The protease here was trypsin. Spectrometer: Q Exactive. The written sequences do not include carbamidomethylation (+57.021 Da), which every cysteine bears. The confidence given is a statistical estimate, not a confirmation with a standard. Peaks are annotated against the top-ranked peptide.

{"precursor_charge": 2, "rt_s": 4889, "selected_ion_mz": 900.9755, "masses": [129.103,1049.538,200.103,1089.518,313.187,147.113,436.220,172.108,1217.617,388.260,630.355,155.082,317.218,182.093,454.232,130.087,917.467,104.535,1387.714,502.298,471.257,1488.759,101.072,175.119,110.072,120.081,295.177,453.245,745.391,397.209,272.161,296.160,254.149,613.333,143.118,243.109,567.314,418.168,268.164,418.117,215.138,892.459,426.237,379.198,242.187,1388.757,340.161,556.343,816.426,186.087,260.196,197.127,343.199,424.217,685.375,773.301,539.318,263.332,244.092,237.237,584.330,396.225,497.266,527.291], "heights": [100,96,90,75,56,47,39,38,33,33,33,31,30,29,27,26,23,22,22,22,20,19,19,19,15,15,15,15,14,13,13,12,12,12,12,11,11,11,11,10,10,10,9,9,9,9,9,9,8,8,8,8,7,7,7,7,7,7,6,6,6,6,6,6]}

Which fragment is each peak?
a1 (101.072); y1-H2O (129.103); y1-NH3 (130.087); y1 (147.113); a2 (172.108); b2-H2O (182.093); internal-NA (186.087); internal-IT-H2O (197.127); b2 (200.103); internal-IT (215.138); y2-H2O (242.187); internal-QN (243.109); internal-DQ (244.092); internal-ITG-H2O (254.149); y2 (260.196); internal-ITG (272.161); b3-H2O (295.177); b3-NH3 (296.160); b3 (313.187); y3 (317.218); internal-AITG (343.199); y4 (388.260); b4-H2O (396.225); b4-NH3 (397.209); b5-H2O (453.245); b5-NH3 (454.232); b5 (471.257); y5 (502.298); a6 (556.343); b6-NH3 (567.314); b6 (584.330); y6-NH3 (613.333); y6 (630.355); y7 (745.391); y8 (816.426); precursor-NH3^2+ (892.459); y9 (917.467); y11 (1089.518); y12 (1217.617); y14 (1387.714); y15 (1488.759)

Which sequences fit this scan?
* QAITGLKGDTADQNAGIK, 99%